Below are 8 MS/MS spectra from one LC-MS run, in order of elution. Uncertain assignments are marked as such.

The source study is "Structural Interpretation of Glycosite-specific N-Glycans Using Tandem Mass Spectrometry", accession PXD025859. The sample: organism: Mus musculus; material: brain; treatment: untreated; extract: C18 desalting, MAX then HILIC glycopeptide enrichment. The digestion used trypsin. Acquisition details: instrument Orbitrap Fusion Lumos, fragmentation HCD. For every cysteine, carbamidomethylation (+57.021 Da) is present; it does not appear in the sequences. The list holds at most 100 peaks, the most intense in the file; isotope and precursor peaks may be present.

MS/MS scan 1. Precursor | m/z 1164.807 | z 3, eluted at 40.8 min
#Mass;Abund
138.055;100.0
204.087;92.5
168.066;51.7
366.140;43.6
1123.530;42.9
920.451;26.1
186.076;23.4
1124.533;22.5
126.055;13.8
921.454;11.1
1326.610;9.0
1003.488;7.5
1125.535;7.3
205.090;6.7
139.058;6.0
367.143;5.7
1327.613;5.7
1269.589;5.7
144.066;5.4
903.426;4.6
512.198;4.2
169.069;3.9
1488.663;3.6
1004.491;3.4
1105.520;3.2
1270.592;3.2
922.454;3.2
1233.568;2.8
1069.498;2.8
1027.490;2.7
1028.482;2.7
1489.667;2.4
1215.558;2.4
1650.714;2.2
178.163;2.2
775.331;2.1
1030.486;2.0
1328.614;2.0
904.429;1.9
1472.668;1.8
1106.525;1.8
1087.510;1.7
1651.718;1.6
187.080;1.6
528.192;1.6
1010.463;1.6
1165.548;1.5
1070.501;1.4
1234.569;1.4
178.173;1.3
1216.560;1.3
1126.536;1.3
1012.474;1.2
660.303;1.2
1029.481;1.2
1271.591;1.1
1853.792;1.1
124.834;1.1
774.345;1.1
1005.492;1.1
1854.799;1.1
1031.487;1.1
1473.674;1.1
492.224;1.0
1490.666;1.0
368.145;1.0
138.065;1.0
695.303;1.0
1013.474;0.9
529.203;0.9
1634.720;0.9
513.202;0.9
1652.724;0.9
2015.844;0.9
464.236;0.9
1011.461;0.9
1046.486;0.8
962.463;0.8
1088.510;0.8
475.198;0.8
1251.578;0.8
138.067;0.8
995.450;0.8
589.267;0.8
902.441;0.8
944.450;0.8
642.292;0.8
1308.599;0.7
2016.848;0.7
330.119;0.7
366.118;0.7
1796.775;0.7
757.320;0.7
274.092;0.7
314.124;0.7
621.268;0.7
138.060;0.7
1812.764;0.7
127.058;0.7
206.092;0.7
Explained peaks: HexNAc fragment (138.055); HexNAc fragment (144.066); HexNAc-2H2O (168.066); HexNAc-2H2O M+1 (169.069); HexNAc-H2O (186.076); HexNAc-H2O M+1 (187.080); HexNAc (204.087); HexNAc M+1 (205.090); HexNAc M+2 (206.092); HexHexNAc (366.140); HexHexNAc M+1 (367.143); HexHexNAc M+2 (368.145); y4 (492.224); HexHexNAcFuc (512.198); HexHexNAcFuc M+1 (513.202); Hex2HexNAc (528.192); b6 (660.303); b7 (774.345); Y0 (920.451); Y0 M+1 (921.454); Y0 M+2 (922.454); Y1 (1123.530); Y1 M+1 (1124.533); Y1 M+2 (1125.535); Y1 M+3 (1126.536); Y1+Fuc (1269.589); Y1+Fuc M+1 (1270.592); Y1+Fuc M+2 (1271.591); Y2 (1326.610); Y2 M+1 (1327.613); Y2 M+2 (1328.614); Y2+Fuc (1472.668); Y2+Fuc M+1 (1473.674); Y3 (1488.663); Y3 M+1 (1489.667); Y3 M+2 (1490.666); Y4 (1650.714); Y4 M+1 (1651.718); Y4 M+2 (1652.724)
Sequence: LSVECANK plus an N-glycan near 2571 Da; its composition is open, taking the precursor as the M+1 isotope peak
Assignment confidence: 90%

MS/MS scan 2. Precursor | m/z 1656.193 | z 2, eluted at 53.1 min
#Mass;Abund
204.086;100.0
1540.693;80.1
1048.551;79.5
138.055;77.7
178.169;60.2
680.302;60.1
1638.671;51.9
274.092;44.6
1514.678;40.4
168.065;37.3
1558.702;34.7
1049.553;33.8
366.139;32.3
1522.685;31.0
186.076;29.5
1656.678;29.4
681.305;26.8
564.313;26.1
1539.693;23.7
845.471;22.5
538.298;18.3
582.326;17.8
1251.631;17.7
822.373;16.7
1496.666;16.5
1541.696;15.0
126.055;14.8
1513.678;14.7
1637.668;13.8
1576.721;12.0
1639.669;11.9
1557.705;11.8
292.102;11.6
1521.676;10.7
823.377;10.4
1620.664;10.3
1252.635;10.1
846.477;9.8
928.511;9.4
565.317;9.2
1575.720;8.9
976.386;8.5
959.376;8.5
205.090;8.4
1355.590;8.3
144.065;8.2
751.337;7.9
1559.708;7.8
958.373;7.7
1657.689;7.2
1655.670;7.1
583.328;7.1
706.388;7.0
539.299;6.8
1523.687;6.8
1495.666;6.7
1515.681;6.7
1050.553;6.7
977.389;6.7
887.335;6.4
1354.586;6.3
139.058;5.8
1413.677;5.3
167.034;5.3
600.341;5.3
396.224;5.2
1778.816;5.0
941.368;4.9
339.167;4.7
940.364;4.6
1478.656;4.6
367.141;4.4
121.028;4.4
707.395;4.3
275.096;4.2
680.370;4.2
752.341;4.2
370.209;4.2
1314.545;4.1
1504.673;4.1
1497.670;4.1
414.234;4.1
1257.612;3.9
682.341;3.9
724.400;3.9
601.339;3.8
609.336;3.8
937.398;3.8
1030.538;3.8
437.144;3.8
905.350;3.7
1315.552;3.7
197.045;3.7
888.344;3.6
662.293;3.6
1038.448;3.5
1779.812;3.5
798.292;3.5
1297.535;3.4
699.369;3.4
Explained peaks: HexNAc fragment (138.055); HexNAc fragment M+1 (139.058); HexNAc fragment (144.065); HexNAc-2H2O (168.065); HexNAc-H2O (186.076); HexNAc (204.086); HexNAc M+1 (205.090); NeuAc-H2O (274.092); NeuAc-H2O M+1 (275.096); NeuAc (292.102); HexHexNAc (366.139); HexHexNAc M+1 (367.141); b7-NH3 (682.341); b7 (699.369); Y0 (845.471); Y0 M+1 (846.477); Y1 (1048.551); Y1 M+1 (1049.553); Y1 M+2 (1050.553); Y2 (1251.631); Y2 M+1 (1252.635); Y3 (1413.677); Y4 (1575.720); Y4 M+1 (1576.721)
Sequence: ANATIEVK carrying about 2466 Da of N-glycan of unsettled composition
Assignment confidence: 90%

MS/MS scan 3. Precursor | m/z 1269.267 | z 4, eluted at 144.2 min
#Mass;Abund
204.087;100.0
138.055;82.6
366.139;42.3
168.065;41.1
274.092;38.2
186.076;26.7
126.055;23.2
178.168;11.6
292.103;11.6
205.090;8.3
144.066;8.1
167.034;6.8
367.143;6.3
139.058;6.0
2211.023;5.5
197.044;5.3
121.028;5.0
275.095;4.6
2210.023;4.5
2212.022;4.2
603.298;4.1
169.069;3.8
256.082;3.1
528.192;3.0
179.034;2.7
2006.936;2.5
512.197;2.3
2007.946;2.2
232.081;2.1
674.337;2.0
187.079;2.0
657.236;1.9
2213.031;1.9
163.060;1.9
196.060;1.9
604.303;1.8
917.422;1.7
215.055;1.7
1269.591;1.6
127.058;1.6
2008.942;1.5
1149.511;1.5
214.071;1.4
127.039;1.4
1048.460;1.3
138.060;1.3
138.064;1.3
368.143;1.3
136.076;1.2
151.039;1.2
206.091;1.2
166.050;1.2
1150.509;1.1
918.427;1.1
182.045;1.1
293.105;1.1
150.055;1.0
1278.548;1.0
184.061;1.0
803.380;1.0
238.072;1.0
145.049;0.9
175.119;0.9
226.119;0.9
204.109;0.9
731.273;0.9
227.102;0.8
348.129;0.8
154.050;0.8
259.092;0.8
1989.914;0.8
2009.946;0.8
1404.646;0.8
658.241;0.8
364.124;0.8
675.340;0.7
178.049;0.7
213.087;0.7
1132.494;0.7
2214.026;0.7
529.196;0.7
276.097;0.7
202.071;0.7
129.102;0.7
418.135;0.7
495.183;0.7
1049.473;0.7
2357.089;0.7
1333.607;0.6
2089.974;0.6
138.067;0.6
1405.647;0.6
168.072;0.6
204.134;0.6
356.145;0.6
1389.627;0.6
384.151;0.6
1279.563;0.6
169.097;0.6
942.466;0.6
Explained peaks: y1-H2O (129.102); HexNAc fragment (138.055); HexNAc fragment (144.066); HexNAc-2H2O (168.065); HexNAc-2H2O M+1 (169.069); int. AP (169.097); HexNAc-H2O (186.076); HexNAc-H2O M+1 (187.079); HexNAc (204.087); HexNAc M+1 (205.090); HexNAc M+2 (206.091); int. PE (227.102); int. EE (259.092); NeuAc-H2O (274.092); NeuAc-H2O M+1 (275.095); NeuAc-H2O M+2 (276.097); NeuAc (292.103); NeuAc M+1 (293.105); int. PEE (356.145); HexHexNAc (366.139); HexHexNAc M+1 (367.143); HexHexNAc M+2 (368.143); HexHexNAcFuc (512.197); Hex2HexNAc (528.192); Hex2HexNAc M+1 (529.196); y5 (603.298); y5 M+1 (604.303); HexHexNAcNeuAc (657.236); HexHexNAcNeuAc M+1 (658.241); y6 (674.337); y6 M+1 (675.340); y8 (917.422); y8 M+1 (918.427); y9 (1048.460); y10 (1149.511); y10 M+1 (1150.509); y11 (1278.548); Y0 (2006.936); Y0 M+1 (2007.946); Y0 M+2 (2008.942); Y0 M+3 (2009.946); Y1 (2210.023); Y1 M+1 (2211.023); Y1 M+2 (2212.022); Y1 M+3 (2213.031)
Sequence: AVISMLNETMNEAPEETK plus an N-glycan near 3065 Da; its composition is open, taking the precursor as the M+2 isotope peak
Assignment confidence: 90%

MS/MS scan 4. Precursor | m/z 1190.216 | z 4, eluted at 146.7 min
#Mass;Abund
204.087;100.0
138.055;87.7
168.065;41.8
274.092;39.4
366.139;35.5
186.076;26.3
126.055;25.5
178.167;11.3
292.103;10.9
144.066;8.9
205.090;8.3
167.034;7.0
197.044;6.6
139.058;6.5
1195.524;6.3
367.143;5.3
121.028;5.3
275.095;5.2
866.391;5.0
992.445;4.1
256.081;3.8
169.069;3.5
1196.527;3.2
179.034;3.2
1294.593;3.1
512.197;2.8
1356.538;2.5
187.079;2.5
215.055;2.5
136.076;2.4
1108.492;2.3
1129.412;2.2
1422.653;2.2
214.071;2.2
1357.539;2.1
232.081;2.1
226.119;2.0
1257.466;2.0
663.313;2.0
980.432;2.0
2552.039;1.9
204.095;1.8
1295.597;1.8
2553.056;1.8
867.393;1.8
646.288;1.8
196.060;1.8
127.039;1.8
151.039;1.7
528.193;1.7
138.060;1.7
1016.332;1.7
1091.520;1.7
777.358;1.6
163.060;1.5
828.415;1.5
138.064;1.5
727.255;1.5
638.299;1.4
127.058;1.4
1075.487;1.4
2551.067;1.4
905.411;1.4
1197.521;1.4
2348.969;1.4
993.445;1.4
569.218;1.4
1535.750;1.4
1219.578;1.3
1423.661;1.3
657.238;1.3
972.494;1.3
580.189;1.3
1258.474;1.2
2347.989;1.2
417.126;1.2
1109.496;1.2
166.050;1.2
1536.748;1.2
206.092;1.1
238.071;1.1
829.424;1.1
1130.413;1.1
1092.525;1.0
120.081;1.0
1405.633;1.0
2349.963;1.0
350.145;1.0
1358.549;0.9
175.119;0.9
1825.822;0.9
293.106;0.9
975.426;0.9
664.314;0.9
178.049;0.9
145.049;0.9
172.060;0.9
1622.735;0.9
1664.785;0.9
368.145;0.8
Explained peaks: F immonium (120.081); Y immonium (136.076); HexNAc fragment (138.055); HexNAc fragment M+1 (139.058); HexNAc fragment (144.066); HexNAc-2H2O (168.065); HexNAc-2H2O M+1 (169.069); HexNAc-H2O (186.076); HexNAc-H2O M+1 (187.079); HexNAc (204.087); HexNAc M+1 (205.090); HexNAc M+2 (206.092); NeuAc-H2O (274.092); NeuAc-H2O M+1 (275.095); NeuAc (292.103); NeuAc M+1 (293.106); HexHexNAc (366.139); HexHexNAc M+1 (367.143); HexHexNAc M+2 (368.145); b4 (417.126); HexHexNAcFuc (512.197); Hex2HexNAc (528.193); b5 (580.189); y6-NH3 (646.288); HexHexNAcNeuAc (657.238); y6 (663.313); y6 M+1 (664.314); b6 (727.255); y7 (777.358); y9 (905.411); y10 (992.445); y10 M+1 (993.445); b8 (1016.332); y11 (1091.520); y11 M+1 (1092.525); b9 (1129.412); b9 M+1 (1130.413); y12 (1219.578); b10 (1257.466); b10 M+1 (1258.474); b11 (1356.538); b11 M+1 (1357.539); b11 M+2 (1358.549); Y0 (2347.989); Y1 (2551.067)
Sequence: DEGDYFCELQVSGANPMSSNK, glycosylated (about 2409 Da of glycan, composition uncertain), taking the precursor as the M+1 isotope peak
Assignment confidence: 90%

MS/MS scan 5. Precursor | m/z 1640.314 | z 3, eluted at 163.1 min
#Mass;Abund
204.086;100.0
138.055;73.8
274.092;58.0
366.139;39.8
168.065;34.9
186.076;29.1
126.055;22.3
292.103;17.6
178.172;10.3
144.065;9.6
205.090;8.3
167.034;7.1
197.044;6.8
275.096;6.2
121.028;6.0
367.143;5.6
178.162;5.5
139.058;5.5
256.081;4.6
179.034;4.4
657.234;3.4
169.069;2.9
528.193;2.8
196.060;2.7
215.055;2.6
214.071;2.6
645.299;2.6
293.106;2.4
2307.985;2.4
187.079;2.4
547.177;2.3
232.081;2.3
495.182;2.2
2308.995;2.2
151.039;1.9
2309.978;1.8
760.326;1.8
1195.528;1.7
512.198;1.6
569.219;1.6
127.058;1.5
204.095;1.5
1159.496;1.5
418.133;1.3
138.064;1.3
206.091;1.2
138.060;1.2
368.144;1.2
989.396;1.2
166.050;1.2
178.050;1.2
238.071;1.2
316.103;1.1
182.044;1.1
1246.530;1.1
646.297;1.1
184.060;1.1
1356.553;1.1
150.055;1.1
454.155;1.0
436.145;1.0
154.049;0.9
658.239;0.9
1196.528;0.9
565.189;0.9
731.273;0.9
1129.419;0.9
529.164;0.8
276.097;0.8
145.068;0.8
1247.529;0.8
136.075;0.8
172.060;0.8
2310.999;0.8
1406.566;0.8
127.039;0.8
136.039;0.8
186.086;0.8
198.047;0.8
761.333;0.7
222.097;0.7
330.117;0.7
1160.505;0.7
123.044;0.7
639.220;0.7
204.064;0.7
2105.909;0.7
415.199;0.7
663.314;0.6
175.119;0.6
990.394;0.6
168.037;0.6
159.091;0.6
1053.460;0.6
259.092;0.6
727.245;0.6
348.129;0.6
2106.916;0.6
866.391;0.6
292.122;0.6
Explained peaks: none made
Sequence: no confident match

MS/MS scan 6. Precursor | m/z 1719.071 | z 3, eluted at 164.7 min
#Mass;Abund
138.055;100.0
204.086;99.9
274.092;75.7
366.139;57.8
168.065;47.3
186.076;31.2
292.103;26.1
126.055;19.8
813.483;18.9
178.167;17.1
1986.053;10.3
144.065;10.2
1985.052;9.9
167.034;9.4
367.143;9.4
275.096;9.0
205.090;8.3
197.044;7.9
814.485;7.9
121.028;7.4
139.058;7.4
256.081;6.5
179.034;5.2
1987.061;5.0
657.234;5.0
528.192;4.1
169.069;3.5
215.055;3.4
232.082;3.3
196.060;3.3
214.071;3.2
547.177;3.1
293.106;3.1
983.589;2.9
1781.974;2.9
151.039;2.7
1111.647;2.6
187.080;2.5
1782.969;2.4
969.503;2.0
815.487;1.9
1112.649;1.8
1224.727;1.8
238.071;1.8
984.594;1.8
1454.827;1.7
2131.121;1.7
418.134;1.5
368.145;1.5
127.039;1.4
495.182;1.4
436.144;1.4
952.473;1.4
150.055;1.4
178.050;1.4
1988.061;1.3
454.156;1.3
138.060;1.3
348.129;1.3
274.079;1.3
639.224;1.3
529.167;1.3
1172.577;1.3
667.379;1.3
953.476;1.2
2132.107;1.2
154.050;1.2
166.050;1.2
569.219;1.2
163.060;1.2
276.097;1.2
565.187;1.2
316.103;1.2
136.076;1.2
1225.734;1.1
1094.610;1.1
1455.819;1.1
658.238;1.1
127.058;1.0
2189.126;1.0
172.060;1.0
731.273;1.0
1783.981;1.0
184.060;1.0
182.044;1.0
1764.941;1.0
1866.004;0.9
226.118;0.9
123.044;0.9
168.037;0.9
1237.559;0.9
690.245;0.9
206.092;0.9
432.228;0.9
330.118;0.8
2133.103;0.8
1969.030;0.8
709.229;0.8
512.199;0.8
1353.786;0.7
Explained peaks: HexNAc fragment (138.055); HexNAc fragment M+1 (139.058); HexNAc fragment (144.065); HexNAc-2H2O (168.065); HexNAc-2H2O M+1 (169.069); HexNAc-H2O (186.076); HexNAc-H2O M+1 (187.080); HexNAc (204.086); HexNAc M+1 (205.090); HexNAc M+2 (206.092); int. PGA (226.118); NeuAc-H2O (274.092); NeuAc-H2O M+1 (275.096); NeuAc-H2O M+2 (276.097); NeuAc (292.103); NeuAc M+1 (293.106); HexHexNAc (366.139); HexHexNAc M+1 (367.143); HexHexNAc M+2 (368.145); Hex2HexNAc (528.192); HexHexNAcNeuAc (657.234); HexHexNAcNeuAc M+1 (658.238); y9 (813.483); y9 M+1 (814.485); y9 M+2 (815.487); b9-NH3 (952.473); b9-NH3 M+1 (953.476); b9 (969.503); y11 (983.589); y11 M+1 (984.594); y12-NH3 (1094.610); y12 (1111.647); y12 M+1 (1112.649); y13 (1224.727); y13 M+1 (1225.734); y15 (1454.827); y15 M+1 (1455.819); Y0 (1781.974); Y0 M+1 (1782.969); Y0 M+2 (1783.981); Y1 (1985.052); Y1 M+1 (1986.053); Y1 M+2 (1987.061); Y1 M+3 (1988.061); Y1+Fuc (2131.121); Y1+Fuc M+1 (2132.107); Y1+Fuc M+2 (2133.103)
Sequence: NN[Glycan:HexNAc6Hex7Fuc1NeuAc3]VTEIQGIPGAASGLIK isolated at M+1
Assignment confidence: 90%

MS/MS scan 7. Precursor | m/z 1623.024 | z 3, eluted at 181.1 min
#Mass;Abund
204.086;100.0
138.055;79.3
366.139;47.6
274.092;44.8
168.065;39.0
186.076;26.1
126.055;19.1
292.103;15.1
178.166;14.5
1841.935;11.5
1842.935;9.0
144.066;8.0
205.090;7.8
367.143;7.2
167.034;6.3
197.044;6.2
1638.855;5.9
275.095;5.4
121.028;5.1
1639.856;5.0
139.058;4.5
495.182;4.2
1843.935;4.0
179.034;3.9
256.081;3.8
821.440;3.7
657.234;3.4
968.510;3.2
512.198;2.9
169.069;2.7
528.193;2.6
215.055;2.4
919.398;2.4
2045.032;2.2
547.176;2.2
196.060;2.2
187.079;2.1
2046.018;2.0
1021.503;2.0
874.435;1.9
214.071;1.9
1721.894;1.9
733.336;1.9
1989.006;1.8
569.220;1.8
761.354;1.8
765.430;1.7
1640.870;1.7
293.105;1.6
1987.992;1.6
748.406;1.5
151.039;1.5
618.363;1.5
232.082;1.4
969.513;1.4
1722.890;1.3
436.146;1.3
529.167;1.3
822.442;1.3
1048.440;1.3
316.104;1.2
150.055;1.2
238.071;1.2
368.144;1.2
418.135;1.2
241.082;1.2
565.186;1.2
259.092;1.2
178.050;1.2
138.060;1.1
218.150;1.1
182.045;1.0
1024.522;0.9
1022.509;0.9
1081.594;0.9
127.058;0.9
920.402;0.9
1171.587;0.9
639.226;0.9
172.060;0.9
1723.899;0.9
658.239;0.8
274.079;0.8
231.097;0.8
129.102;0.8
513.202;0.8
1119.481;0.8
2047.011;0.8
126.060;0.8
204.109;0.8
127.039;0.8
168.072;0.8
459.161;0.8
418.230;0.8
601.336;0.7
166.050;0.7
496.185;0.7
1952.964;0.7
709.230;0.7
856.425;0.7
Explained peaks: y1-H2O (129.102); HexNAc fragment (138.055); HexNAc fragment M+1 (139.058); HexNAc fragment (144.066); HexNAc-2H2O (168.065); HexNAc-2H2O M+1 (169.069); HexNAc-H2O (186.076); HexNAc-H2O M+1 (187.079); HexNAc (204.086); HexNAc M+1 (205.090); NeuAc-H2O (274.092); NeuAc-H2O M+1 (275.095); NeuAc (292.103); NeuAc M+1 (293.105); HexHexNAc (366.139); HexHexNAc M+1 (367.143); HexHexNAc M+2 (368.144); HexHexNAcFuc (512.198); HexHexNAcFuc M+1 (513.202); Hex2HexNAc (528.193); y5 (618.363); HexHexNAcNeuAc (657.234); HexHexNAcNeuAc M+1 (658.239); y6-NH3 (748.406); b7 (761.354); y6 (765.430); b8 (874.435); b9 (1021.503); b9 M+1 (1022.509); Y0 (1638.855); Y0 M+1 (1639.856); Y0 M+2 (1640.870); Y1 (1841.935); Y1 M+1 (1842.935); Y1 M+2 (1843.935); Y1+Fuc (1987.992); Y1+Fuc M+1 (1989.006); Y2 (2045.032); Y2 M+1 (2046.018); Y2 M+2 (2047.011)
Sequence: MTQESALIFPFLNK with an N-glycan of about 3227 Da, composition not settled, taking the precursor as the M+1 isotope peak
Assignment confidence: 90%

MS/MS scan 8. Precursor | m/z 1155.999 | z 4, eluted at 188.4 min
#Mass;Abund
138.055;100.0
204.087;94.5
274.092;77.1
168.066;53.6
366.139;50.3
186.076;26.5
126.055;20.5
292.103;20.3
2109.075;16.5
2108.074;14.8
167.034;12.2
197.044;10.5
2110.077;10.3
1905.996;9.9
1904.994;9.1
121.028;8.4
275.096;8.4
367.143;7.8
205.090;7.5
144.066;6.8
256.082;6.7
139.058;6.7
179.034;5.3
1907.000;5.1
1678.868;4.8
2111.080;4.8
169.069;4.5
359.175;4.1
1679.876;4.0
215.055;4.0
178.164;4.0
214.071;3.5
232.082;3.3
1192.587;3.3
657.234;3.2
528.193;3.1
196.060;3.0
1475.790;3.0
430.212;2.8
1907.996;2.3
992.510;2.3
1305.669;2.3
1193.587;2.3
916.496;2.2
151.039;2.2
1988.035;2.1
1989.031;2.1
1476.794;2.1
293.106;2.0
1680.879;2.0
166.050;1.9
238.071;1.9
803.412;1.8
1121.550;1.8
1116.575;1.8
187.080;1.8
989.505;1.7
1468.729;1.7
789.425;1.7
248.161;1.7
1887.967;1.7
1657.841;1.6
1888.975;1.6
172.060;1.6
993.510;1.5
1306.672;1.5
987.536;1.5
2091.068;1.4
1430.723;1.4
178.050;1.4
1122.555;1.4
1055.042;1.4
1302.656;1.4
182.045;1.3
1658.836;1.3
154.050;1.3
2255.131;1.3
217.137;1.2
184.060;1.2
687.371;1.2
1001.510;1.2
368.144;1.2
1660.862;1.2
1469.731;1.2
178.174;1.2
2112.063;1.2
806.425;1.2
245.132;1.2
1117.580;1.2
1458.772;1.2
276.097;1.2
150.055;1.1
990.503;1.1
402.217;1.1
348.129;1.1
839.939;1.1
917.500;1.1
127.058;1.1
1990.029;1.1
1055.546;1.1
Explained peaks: HexNAc fragment (138.055); HexNAc fragment M+1 (139.058); HexNAc fragment (144.066); HexNAc-2H2O (168.066); HexNAc-2H2O M+1 (169.069); HexNAc-H2O (186.076); HexNAc-H2O M+1 (187.080); HexNAc (204.087); HexNAc M+1 (205.090); a2 (217.137); b2 (245.132); y2 (248.161); NeuAc-H2O (274.092); NeuAc-H2O M+1 (275.096); NeuAc-H2O M+2 (276.097); NeuAc (292.103); NeuAc M+1 (293.106); b3 (359.175); HexHexNAc (366.139); HexHexNAc M+1 (367.143); HexHexNAc M+2 (368.144); a4 (402.217); b4 (430.212); Hex2HexNAc (528.193); HexHexNAcNeuAc (657.234); int. PLYLAE (687.371); y6 (789.425); b7 (803.412); b8 (916.496); b8 M+1 (917.500); b9 (987.536); y8 (989.505); y8 M+1 (990.503); b10 (1116.575); b10 M+1 (1117.580); b11 (1302.656); b12 (1430.723); y12-NH3 (1458.772); y12 (1475.790); y12 M+1 (1476.794); b14 (1657.841); b14 M+1 (1658.836); y14 (1660.862); Y0 (1904.994); Y0 M+1 (1905.996); Y0 M+2 (1907.000); Y0 M+3 (1907.996); Y1 (2108.074); Y1 M+1 (2109.075); Y1 M+2 (2110.077); Y1 M+3 (2111.080)
Sequence: LMNAPLYLAEWQNITK, glycosylated (about 2716 Da of glycan, composition uncertain)
Assignment confidence: 90%